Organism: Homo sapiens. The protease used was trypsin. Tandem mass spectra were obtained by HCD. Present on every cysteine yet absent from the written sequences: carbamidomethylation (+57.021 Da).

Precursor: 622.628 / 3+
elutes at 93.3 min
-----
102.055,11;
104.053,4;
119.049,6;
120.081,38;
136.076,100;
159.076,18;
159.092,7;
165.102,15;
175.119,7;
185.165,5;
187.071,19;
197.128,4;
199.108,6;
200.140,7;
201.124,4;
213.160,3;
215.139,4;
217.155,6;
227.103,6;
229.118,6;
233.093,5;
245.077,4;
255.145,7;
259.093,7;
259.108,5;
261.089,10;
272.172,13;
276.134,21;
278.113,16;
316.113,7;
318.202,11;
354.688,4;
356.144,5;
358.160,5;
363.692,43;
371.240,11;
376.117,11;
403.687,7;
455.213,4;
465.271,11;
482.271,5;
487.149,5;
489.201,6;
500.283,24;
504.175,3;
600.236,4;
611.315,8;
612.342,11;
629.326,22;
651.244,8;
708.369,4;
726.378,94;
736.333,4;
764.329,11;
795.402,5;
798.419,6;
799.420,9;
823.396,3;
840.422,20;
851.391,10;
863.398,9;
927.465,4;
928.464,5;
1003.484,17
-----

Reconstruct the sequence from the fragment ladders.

Precursor m/z = 622.628, charge = 3+, neutral mass = 1864.862 Da.

y series, C-terminal end first, starting from the mass of water plus a proton (19.018):
y1 175.119: +156.101 = R
y2 272.172: +97.053 = P
y3 371.240: +99.068 = V
y4 500.283: +129.043 = a gap consistent with E
y5 629.326: +129.043 = E
y6 726.378: +97.052 = P
y7 840.422: +114.044 = N
y8 1003.484: +163.062 = Y
Subtracting the last y ion from MH+: 862.39 = a gap of unknown composition

Series: b; read from: N-terminus; start: a proton (1.007):
b2 276.134: +275.127 = a gap that could be F + Q, or K + M(+15.99)
b? 651.244: +375.110 = a gap of unknown composition
b? 764.329: +113.085 = L/I
b? 863.398: +99.069 = V

Putting the steps together: (275.127 Da)(375.110 Da)LVYNPE(129.043 Da)VPR. This is not a full sequence. L stands for leucine or isoleucine, which have the same mass.

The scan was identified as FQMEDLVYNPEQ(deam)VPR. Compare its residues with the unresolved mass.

- FQ: calculated 275.127, observed 275.127
- MED: calculated 375.110, observed 375.110
- Q(deam): calculated 129.043, observed 129.043
Whole peptide: calculated 1864.867 Da, measured 1864.862.

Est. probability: 0.99
Matched peaks: 102.055 is imm. E | 104.053 is imm. M | 120.081 is imm. F | 136.076 is imm. Y | 175.119 is y1 | 185.165 is int LV-CO | 197.128 is int VP | 199.108 is int PE-CO | 201.124 is int DL-CO | 213.160 is int LV | 227.103 is int PE | 229.118 is int DL | 233.093 is int ME-CO | 245.077 is int ED | 255.145 is y2-NH3 | 259.093 is int EQ(deam) | 259.108 is b2-NH3 | 261.089 is int ME | 272.172 is y2 | 276.134 is b2 | 278.113 is int YN | 354.688 is y6-H2O++ | 356.144 is int PEQ(deam) | 358.160 is int EDL | 363.692 is y6++ | 371.240 is y3 | 376.117 is int MED | 455.213 is int PEQ(deam)V | 482.271 is y4-H2O | 489.201 is int MEDL | 500.283 is y4 | 504.175 is int QMED | 611.315 is y5-H2O | 629.326 is y5 | 651.244 is b5 | 708.369 is y6-H2O | 726.378 is y6 | 736.333 is a6 | 764.329 is b6 | 823.396 is y7-NH3 | 840.422 is y7 | 851.391 is y14-NH3++ | 863.398 is b7 | 1003.484 is y8